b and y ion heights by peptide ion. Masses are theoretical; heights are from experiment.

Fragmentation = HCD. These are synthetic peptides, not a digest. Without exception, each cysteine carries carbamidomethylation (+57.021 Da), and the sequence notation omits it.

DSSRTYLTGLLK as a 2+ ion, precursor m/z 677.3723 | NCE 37
147.1128 ; intensité 69.0 "y(1)"
203.0663 ; intensité 2.0 "b(2)"
260.1969 ; intensité 44.0 "y(2)"
355.6588 ; intensité 3.0 "b(6)^2"
373.2809 ; intensité 4.0 "y(3)"
412.2009 ; intensité 3.0 "b(7)^2"
430.3024 ; intensité 9.0 "y(4)"
446.1994 ; intensité 7.0 "b(4)"
462.7247 ; intensité 3.0 "b(8)^2"
491.2354 ; intensité 6.0 "b(9)^2"
531.3501 ; intensité 6.0 "y(5)"
547.2471 ; intensité 4.0 "b(5)"
619.8588 ; intensité 9.0 "y(11)^2"
644.4341 ; intensité 3.0 "y(6)"
710.3104 ; intensité 16.0 "b(6)"
807.4974 ; intensité 2.0 "y(7)"
823.3945 ; intensité 16.0 "b(7)"
908.5452 ; intensité 4.0 "y(8)"
924.4421 ; intensité 7.0 "b(8)"
981.4636 ; intensité 100.0 "b(9)"
1094.5476 ; intensité 63.0 "b(10)"
1207.6317 ; intensité 13.0 "b(11)"

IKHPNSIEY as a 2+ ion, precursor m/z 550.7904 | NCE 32
182.0812 ; intensité 100.0 "y(1)"
242.1863 ; intensité 18.3 "b(2)"
295.6741 ; intensité 1.2 "b(5)^2"
311.1237 ; intensité 9.8 "y(2)"
339.1901 ; intensité 11.0 "b(6)^2"
379.2452 ; intensité 28.1 "b(3)"
395.7321 ; intensité 11.0 "b(7)^2"
460.2534 ; intensité 20.7 "b(8)^2"
590.3409 ; intensité 7.3 "b(5)"
677.3729 ; intensité 30.5 "b(6)"
722.3356 ; intensité 14.6 "y(6)"
790.4570 ; intensité 36.6 "b(7)"
859.3945 ; intensité 8.5 "y(7)"
919.4996 ; intensité 37.8 "b(8)"
987.4894 ; intensité 6.1 "y(8)"

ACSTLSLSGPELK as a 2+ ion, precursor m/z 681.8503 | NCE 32
147.1128 ; intensité 7.0 "y(1)"
232.0750 ; intensité 52.0 "b(2)"
260.1969 ; intensité 10.0 "y(2)"
319.1071 ; intensité 7.0 "b(3)"
420.1548 ; intensité 3.0 "b(4)"
486.2922 ; intensité 21.0 "y(4)"
543.3137 ; intensité 38.0 "y(5)"
630.3457 ; intensité 54.0 "y(6)"
646.3317 ; intensité 2.0 "y(12)^2"
743.4298 ; intensité 28.0 "y(7)"
830.4618 ; intensité 100.0 "y(8)"
943.5459 ; intensité 38.0 "y(9)"
1044.5935 ; intensité 28.0 "y(10)"
1131.6256 ; intensité 71.0 "y(11)"

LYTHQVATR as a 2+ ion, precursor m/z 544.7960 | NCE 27
175.1190 ; intensité 6.0 "y(1)"
276.1666 ; intensité 4.0 "y(2)"
277.1547 ; intensité 21.0 "b(2)"
347.2037 ; intensité 12.0 "y(3)"
356.1985 ; intensité 44.0 "y(6)^2"
378.2024 ; intensité 6.0 "b(3)"
406.7223 ; intensité 100.0 "y(7)^2"
407.2163 ; intensité 28.0 "b(7)^2"
446.2722 ; intensité 19.0 "y(4)"
488.2540 ; intensité 44.0 "y(8)^2"
515.2612 ; intensité 7.0 "b(4)"
574.3307 ; intensité 39.0 "y(5)"
643.3198 ; intensité 7.0 "b(5)"
711.3896 ; intensité 28.0 "y(6)"
742.3882 ; intensité 5.0 "b(6)"
812.4373 ; intensité 45.0 "y(7)"
813.4254 ; intensité 15.0 "b(7)"
914.4730 ; intensité 1.0 "b(8)"
975.5007 ; intensité 4.0 "y(8)"

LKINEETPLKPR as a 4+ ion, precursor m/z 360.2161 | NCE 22
175.1190 ; intensité 2.0 "y(1)"
242.1863 ; intensité 3.0 "b(2)"
272.1717 ; intensité 15.0 "y(2)"
305.7054 ; intensité 25.0 "y(5)^2"
355.2704 ; intensité 1.0 "b(3)"
356.2292 ; intensité 23.0 "y(6)^2"
399.5593 ; intensité 3.0 "y(10)^3"
400.2667 ; intensité 7.0 "y(3)"
414.7267 ; intensité 1.0 "b(7)^2"
420.7505 ; intensité 11.0 "y(7)^2"
421.9151 ; intensité 1.0 "b(11)^3"
442.2576 ; intensité 100.0 "y(11)^3"
485.2718 ; intensité 12.0 "y(8)^2"
513.3508 ; intensité 4.0 "y(4)"
542.2933 ; intensité 12.0 "y(9)^2"
598.8353 ; intensité 6.0 "y(10)^2"
610.4035 ; intensité 10.0 "y(5)"
711.4512 ; intensité 1.0 "y(6)"
828.4462 ; intensité 2.0 "b(7)"

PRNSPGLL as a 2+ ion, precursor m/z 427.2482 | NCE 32
132.1019 ; intensité 25.0 "y(1)"
228.1217 ; intensité 2.0 "b(4)^2"
245.1860 ; intensité 6.0 "y(2)"
254.1611 ; intensité 4.0 "b(2)"
276.6481 ; intensité 1.0 "b(5)^2"
305.1588 ; intensité 10.0 "b(6)^2"
361.7008 ; intensité 2.0 "b(7)^2"
368.2041 ; intensité 2.0 "b(3)"
399.2602 ; intensité 2.0 "y(4)"
455.2361 ; intensité 13.0 "b(4)"
609.3104 ; intensité 100.0 "b(6)"
722.3944 ; intensité 28.0 "b(7)"
756.4363 ; intensité 1.0 "y(7)"

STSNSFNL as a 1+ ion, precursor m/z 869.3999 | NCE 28
189.0870 ; intensité 35.0 "b(2)"
246.1448 ; intensité 53.0 "y(2)"
390.1619 ; intensité 79.0 "b(4)"
477.1940 ; intensité 100.0 "b(5)"
624.2624 ; intensité 62.0 "b(6)"
738.3053 ; intensité 36.0 "b(7)"

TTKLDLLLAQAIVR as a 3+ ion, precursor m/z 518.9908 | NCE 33
175.1190 ; intensité 19.0 "y(1)"
194.1394 ; intensité 1.0 "y(3)^2"
203.1026 ; intensité 3.0 "b(2)"
274.1874 ; intensité 14.0 "y(2)"
293.6872 ; intensité 5.0 "y(5)^2"
329.2057 ; intensité 4.0 "y(6)^2"
331.1976 ; intensité 3.0 "b(3)"
336.7000 ; intensité 3.0 "b(6)^2"
385.7478 ; intensité 2.0 "y(7)^2"
387.2714 ; intensité 33.0 "y(3)"
393.2420 ; intensité 6.0 "b(7)^2"
444.2816 ; intensité 5.0 "b(4)"
449.7840 ; intensité 5.0 "b(8)^2"
458.3085 ; intensité 77.0 "y(4)"
485.3026 ; intensité 2.0 "b(9)^2"
559.3086 ; intensité 12.0 "b(5)"
586.3671 ; intensité 84.0 "y(5)"
641.3925 ; intensité 3.0 "b(12)^2"
657.4042 ; intensité 100.0 "y(6)"
672.3926 ; intensité 50.0 "b(6)"
770.4883 ; intensité 36.0 "y(7)"
785.4767 ; intensité 59.0 "b(7)"
898.5608 ; intensité 9.0 "b(8)"
969.5979 ; intensité 3.0 "b(9)"

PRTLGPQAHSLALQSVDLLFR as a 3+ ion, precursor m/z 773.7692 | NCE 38
175.1190 ; intensité 46.0 "y(1)"
254.1611 ; intensité 14.0 "b(2)"
263.1608 ; intensité 1.0 "b(5)^2"
311.6872 ; intensité 8.0 "b(6)^2"
322.1874 ; intensité 13.0 "y(2)"
355.2088 ; intensité 5.0 "b(3)"
375.7165 ; intensité 27.0 "b(7)^2"
411.2350 ; intensité 16.0 "b(8)^2"
435.2714 ; intensité 8.0 "y(3)"
468.2929 ; intensité 11.0 "b(4)"
479.7645 ; intensité 42.0 "b(9)^2"
489.2744 ; intensité 3.0 "y(8)^2"
523.2805 ; intensité 93.0 "b(10)^2"
525.3143 ; intensité 30.0 "b(5)"
548.3555 ; intensité 84.0 "y(4)"
579.8226 ; intensité 21.0 "b(11)^2"
615.3411 ; intensité 33.0 "b(12)^2"
622.3671 ; intensité 6.0 "b(6)"
663.3824 ; intensité 18.0 "y(5)"
671.8831 ; intensité 6.0 "b(13)^2"
735.9124 ; intensité 3.0 "b(14)^2"
750.4257 ; intensité 41.0 "b(7)"
762.4509 ; intensité 13.0 "y(6)"
821.4628 ; intensité 100.0 "b(8)"
849.4828 ; intensité 41.0 "y(7)"
886.4761 ; intensité 3.0 "b(17)^2"
958.5217 ; intensité 8.0 "b(9)"
977.5414 ; intensité 35.0 "y(8)"
999.5602 ; intensité 2.0 "b(19)^2"
1045.5537 ; intensité 2.0 "b(10)"
1090.6255 ; intensité 33.0 "y(9)"
1158.6378 ; intensité 2.0 "b(11)"
1161.6626 ; intensité 39.0 "y(10)"
1229.6749 ; intensité 3.0 "b(12)"
1274.7467 ; intensité 20.0 "y(11)"
1361.7787 ; intensité 25.0 "y(12)"
1498.8376 ; intensité 3.0 "y(13)"

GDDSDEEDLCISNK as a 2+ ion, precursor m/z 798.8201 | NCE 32
147.1128 ; intensité 22.0 "y(1)"
173.0557 ; intensité 32.0 "b(2)"
261.1557 ; intensité 23.0 "y(2)"
288.0826 ; intensité 26.0 "b(3)"
348.1878 ; intensité 100.0 "y(3)"
375.1147 ; intensité 15.0 "b(4)"
461.2718 ; intensité 37.0 "y(4)"
490.1416 ; intensité 11.0 "b(5)"
619.1842 ; intensité 4.0 "b(6)"
621.3025 ; intensité 52.0 "y(5)"
734.3865 ; intensité 27.0 "y(6)"
849.4135 ; intensité 44.0 "y(7)"
976.3378 ; intensité 5.0 "b(9)"
978.4561 ; intensité 48.0 "y(8)"
1107.4987 ; intensité 34.0 "y(9)"
1136.3684 ; intensité 5.0 "b(10)"
1222.5256 ; intensité 28.0 "y(10)"
1309.5576 ; intensité 15.0 "y(11)"

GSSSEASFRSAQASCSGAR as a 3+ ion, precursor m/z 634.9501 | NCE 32
145.0608 ; intensité 5.0 "b(2)"
175.1190 ; intensité 3.0 "y(1)"
303.1775 ; intensité 2.0 "y(3)"
390.2096 ; intensité 5.0 "y(4)"
550.2402 ; intensité 5.0 "y(5)"
575.7727 ; intensité 4.0 "y(11)^2"
637.2722 ; intensité 12.0 "y(6)"
649.3069 ; intensité 14.0 "y(12)^2"
692.8229 ; intensité 50.0 "y(13)^2"
708.3093 ; intensité 13.0 "y(7)"
728.3415 ; intensité 100.0 "y(14)^2"
792.8628 ; intensité 45.0 "y(15)^2"
836.3679 ; intensité 49.0 "y(8)"
879.8948 ; intensité 27.0 "y(17)^2"
907.4050 ; intensité 3.0 "y(9)"
994.4371 ; intensité 5.0 "y(10)"
1067.4752 ; intensité 2.0 "b(11)"

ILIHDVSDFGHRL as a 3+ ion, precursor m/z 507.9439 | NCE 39
132.1019 ; intensité 7.0 "y(1)"
213.1346 ; intensité 20.0 "y(3)^2"
227.1754 ; intensité 38.0 "b(2)"
239.1628 ; intensité 1.0 "b(4)^2"
241.6453 ; intensité 18.0 "y(4)^2"
288.2030 ; intensité 18.0 "y(2)"
296.6763 ; intensité 4.0 "b(5)^2"
315.1795 ; intensité 21.0 "y(5)^2"
372.6930 ; intensité 2.0 "y(6)^2"
416.2090 ; intensité 4.0 "y(7)^2"
425.2619 ; intensité 30.0 "y(3)"
447.2400 ; intensité 6.0 "b(8)^2"
465.7432 ; intensité 1.0 "y(8)^2"
477.3184 ; intensité 3.0 "b(4)"
482.2834 ; intensité 100.0 "y(4)"
523.2567 ; intensité 3.0 "y(9)^2"
591.7861 ; intensité 36.0 "y(10)^2"
629.3518 ; intensité 79.0 "y(5)"
648.3282 ; intensité 2.0 "y(11)^2"
691.4138 ; intensité 5.0 "b(6)"
744.3787 ; intensité 19.0 "y(6)"
778.4457 ; intensité 2.0 "b(7)"
831.4108 ; intensité 41.0 "y(7)"
893.4727 ; intensité 5.0 "b(8)"
930.4792 ; intensité 33.0 "y(8)"
1045.5061 ; intensité 51.0 "y(9)"
1182.5651 ; intensité 6.0 "y(10)"

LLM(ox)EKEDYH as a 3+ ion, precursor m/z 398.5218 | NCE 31
156.0768 ; intensité 100.0 "y(1)"
227.1754 ; intensité 5.0 "b(2)"
319.1401 ; intensité 50.0 "y(2)"
434.1670 ; intensité 9.0 "y(3)"
484.1949 ; intensité 20.0 "y(7)^2"
540.7369 ; intensité 14.0 "y(8)^2"
563.2096 ; intensité 20.0 "y(4)"
691.3046 ; intensité 16.0 "y(5)"
820.3472 ; intensité 24.0 "y(6)"
1038.4812 ; intensité 4.0 "b(8)"